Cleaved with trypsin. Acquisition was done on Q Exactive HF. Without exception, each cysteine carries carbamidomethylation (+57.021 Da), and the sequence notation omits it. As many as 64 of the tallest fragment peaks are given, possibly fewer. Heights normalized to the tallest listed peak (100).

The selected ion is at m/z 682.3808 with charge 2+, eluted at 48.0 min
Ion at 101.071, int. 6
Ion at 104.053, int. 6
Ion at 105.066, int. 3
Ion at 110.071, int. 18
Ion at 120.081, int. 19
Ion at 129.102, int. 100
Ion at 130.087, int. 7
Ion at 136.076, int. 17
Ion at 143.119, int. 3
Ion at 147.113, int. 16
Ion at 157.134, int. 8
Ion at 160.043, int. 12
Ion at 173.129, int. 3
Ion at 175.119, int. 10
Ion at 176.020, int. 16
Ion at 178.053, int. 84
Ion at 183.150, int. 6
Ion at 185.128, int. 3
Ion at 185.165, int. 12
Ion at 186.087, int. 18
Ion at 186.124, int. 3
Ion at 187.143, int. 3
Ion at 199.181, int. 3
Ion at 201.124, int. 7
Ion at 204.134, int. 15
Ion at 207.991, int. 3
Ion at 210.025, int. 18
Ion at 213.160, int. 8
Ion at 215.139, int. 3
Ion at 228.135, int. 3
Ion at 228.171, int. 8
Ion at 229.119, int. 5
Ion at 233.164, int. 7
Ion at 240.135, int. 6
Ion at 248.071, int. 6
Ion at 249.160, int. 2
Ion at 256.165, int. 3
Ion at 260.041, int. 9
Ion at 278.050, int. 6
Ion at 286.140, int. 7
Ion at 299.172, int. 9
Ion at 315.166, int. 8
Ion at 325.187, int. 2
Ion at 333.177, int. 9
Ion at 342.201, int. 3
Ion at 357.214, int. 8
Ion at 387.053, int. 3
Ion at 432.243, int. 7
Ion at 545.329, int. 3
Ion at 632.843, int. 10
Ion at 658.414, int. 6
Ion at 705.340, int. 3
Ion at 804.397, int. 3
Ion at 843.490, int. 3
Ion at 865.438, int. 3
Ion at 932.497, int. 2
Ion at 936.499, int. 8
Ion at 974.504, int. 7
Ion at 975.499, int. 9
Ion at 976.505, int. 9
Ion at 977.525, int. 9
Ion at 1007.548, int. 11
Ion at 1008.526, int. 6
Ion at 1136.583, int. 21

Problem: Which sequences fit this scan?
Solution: VKEAYDLLVEGK
P(correct): 99%
Runners-up: none found

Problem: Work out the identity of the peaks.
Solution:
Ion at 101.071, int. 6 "?"
Ion at 104.053, int. 6 "?"
Ion at 105.066, int. 3 "?"
Ion at 110.071, int. 18 "?"
Ion at 120.081, int. 19 "?"
Ion at 129.102, int. 100 "y1-H2O"
Ion at 130.087, int. 7 "y1-NH3"
Ion at 136.076, int. 17 "imm Y"
Ion at 143.119, int. 3 "?"
Ion at 147.113, int. 16 "y1"
Ion at 157.134, int. 8 "?"
Ion at 160.043, int. 12 "?"
Ion at 173.129, int. 3 "?"
Ion at 175.119, int. 10 "?"
Ion at 176.020, int. 16 "?"
Ion at 178.053, int. 84 "?"
Ion at 183.150, int. 6 "?"
Ion at 185.128, int. 3 "?"
Ion at 185.165, int. 12 "?"
Ion at 186.087, int. 18 "?"
Ion at 186.124, int. 3 "y2-H2O"
Ion at 187.143, int. 3 "?"
Ion at 199.181, int. 3 "?"
Ion at 201.124, int. 7 "?"
Ion at 204.134, int. 15 "y2"
Ion at 207.991, int. 3 "?"
Ion at 210.025, int. 18 "?"
Ion at 213.160, int. 8 "?"
Ion at 215.139, int. 3 "?"
Ion at 228.135, int. 3 "?"
Ion at 228.171, int. 8 "b2"
Ion at 229.119, int. 5 "?"
Ion at 233.164, int. 7 "?"
Ion at 240.135, int. 6 "?"
Ion at 248.071, int. 6 "?"
Ion at 249.160, int. 2 "?"
Ion at 256.165, int. 3 "?"
Ion at 260.041, int. 9 "?"
Ion at 278.050, int. 6 "?"
Ion at 286.140, int. 7 "internal VEG"
Ion at 299.172, int. 9 "?"
Ion at 315.166, int. 8 "y3-H2O"
Ion at 325.187, int. 2 "?"
Ion at 333.177, int. 9 "y3"
Ion at 342.201, int. 3 "internal DLL"
Ion at 357.214, int. 8 "b3"
Ion at 387.053, int. 3 "?"
Ion at 432.243, int. 7 "y4"
Ion at 545.329, int. 3 "y5"
Ion at 632.843, int. 10 "y11²⁺"
Ion at 658.414, int. 6 "y6"
Ion at 705.340, int. 3 "?"
Ion at 804.397, int. 3 "?"
Ion at 843.490, int. 3 "?"
Ion at 865.438, int. 3 "?"
Ion at 932.497, int. 2 "?"
Ion at 936.499, int. 8 "y8"
Ion at 974.504, int. 7 "?"
Ion at 975.499, int. 9 "?"
Ion at 976.505, int. 9 "?"
Ion at 977.525, int. 9 "?"
Ion at 1007.548, int. 11 "y9"
Ion at 1008.526, int. 6 "?"
Ion at 1136.583, int. 21 "y10"